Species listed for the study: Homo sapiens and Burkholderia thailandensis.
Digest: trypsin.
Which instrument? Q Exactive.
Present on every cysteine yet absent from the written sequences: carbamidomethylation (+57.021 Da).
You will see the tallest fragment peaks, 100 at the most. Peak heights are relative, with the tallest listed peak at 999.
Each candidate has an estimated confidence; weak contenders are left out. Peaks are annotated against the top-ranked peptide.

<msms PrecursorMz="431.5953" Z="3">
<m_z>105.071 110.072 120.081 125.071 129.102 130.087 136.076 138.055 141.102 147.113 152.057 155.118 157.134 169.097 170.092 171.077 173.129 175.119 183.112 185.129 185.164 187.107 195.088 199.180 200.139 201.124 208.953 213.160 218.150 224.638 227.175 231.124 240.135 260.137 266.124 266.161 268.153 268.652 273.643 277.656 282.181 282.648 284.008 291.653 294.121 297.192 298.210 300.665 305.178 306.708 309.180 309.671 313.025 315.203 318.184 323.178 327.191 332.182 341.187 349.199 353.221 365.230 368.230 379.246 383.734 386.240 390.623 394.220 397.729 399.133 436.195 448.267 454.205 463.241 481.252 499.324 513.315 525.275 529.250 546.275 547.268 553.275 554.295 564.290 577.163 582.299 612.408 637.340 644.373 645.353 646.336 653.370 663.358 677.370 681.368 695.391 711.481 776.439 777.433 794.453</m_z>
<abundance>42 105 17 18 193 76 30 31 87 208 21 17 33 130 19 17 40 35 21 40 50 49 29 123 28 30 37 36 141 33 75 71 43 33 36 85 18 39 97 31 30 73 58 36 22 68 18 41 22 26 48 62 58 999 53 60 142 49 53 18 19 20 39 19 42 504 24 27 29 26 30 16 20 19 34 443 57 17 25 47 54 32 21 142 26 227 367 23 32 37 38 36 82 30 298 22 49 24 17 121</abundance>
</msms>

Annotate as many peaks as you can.
147.113 is y1, 218.150 is y2, 315.203 is y3, 386.240 is y4, 499.324 is y5, 612.408 is y6, 306.708 is y6(2+), 711.481 is y7, 266.161 is b2, 394.220 is b4, 481.252 is b5, 582.299 is b6, 291.653 is b6(2+), 681.368 is b7, 341.187 is b7(2+), 794.453 is b8, 397.729 is b8(2+), 129.102 is y1-H2O, 130.087 is y1-NH3, 200.139 is y2-H2O, 201.124 is y2-NH3, 297.192 is y3-H2O, 368.230 is y4-H2O, 125.071 is b2-NH3(2+), 463.241 is b5-H2O, 564.290 is b6-H2O, 282.648 is b6-H2O(2+), 663.358 is b7-H2O, 332.182 is b7-H2O(2+), 776.439 is b8-H2O, 777.433 is b8-NH3, 653.370 is a7, 141.102 is internal-AP-CO, 157.134 is internal-LA-CO, 169.097 is internal-AP, 185.129 is internal-LA, 185.164 is internal-VL-CO, 195.088 is internal-HG, 199.180 is internal-LL-CO, 213.160 is internal-VL, 227.175 is internal-LL, 240.135 is internal-APA, 266.124 is internal-HGA, 282.181 is internal-LAP, 298.210 is internal-LLA, 353.221 is internal-LAPA, 110.072 is imm H

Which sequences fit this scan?
KHGASTVLLAPAK [99%]

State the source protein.
Small ribosomal subunit protein uS5 (rpsE, Q2SU44, Burkholderia thailandensis), residues 94 to 106.

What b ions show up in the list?
b2, b4, b5, b6, b7 and b8.

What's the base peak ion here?
The peak at m/z 315.203 is the ion y3, which here means the last 3 residues (PAK), charge 1+.

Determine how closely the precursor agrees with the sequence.
By calculation the m/z is 431.5943, which means an error of +2.2 ppm.